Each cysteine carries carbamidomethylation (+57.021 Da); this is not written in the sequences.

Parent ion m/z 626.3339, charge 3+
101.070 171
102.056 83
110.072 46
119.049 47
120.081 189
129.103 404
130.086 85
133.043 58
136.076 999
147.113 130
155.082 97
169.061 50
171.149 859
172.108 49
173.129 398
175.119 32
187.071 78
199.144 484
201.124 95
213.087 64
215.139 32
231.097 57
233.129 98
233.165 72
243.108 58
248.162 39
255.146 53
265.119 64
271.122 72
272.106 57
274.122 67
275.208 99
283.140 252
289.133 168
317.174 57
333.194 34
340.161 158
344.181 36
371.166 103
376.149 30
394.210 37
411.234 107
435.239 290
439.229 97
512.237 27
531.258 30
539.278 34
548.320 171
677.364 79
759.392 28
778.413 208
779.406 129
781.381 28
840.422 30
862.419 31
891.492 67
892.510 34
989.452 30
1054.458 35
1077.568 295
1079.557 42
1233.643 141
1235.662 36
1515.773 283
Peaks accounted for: 147.113 [y1] | 275.208 [y2] | 435.239 [y3] | 548.320 [y4] | 677.364 [y5] | 778.413 [y6] | 891.492 [y7] | 1077.568 [y9] | 539.278 [y9(2+)] | 1233.643 [y11] | 1515.773 [y14] | 199.144 [b2] | 129.103 [y1-18] | 130.086 [y1-17] | 840.422 [b9-17] | 171.149 [a2] | 155.082 [int PG] | 169.061 [int GE-18] | 187.071 [int GE] | 213.087 [int TE-18] | 215.139 [int IT] | 231.097 [int TE] | 243.108 [int GQG] | 274.122 [int IC] | 283.140 [int PGQ] | 289.133 [int CK] | 340.161 [int PGQG] | 344.181 [int EIT] | 439.229 [int PGQGV] | 531.258 [int EICK] | 101.070 [immonium Q] | 102.056 [immonium E] | 133.043 [immonium C(cam)] | 136.076 [immonium Y]
Ranking:
* VVYPGQGVGEITEICKK: 99%
Mods: only the fixed ones | Formula: C83H137N21O26S | Calculated monoisotopic mass: 1875.9764 Da | Precursor mass error: +1.8 ppm | Intensity explained: 75% | Bond coverage: 11 of 16 | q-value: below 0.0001 | Protein: CarD family transcriptional regulator (FUT82_12310, A0A0B7GUN2) | Position in protein: 13-29 | Order taken from the database: P4-Q6, G7-V8, G9-E10

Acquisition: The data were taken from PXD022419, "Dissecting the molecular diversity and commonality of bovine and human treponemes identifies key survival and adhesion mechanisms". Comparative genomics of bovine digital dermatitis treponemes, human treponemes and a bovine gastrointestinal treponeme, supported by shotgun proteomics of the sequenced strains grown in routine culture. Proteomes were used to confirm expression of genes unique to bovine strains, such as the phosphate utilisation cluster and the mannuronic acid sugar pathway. Sample conditions: material: cell pellet. Enzymatic digestion was performed using trypsin. The data come from Q Exactive.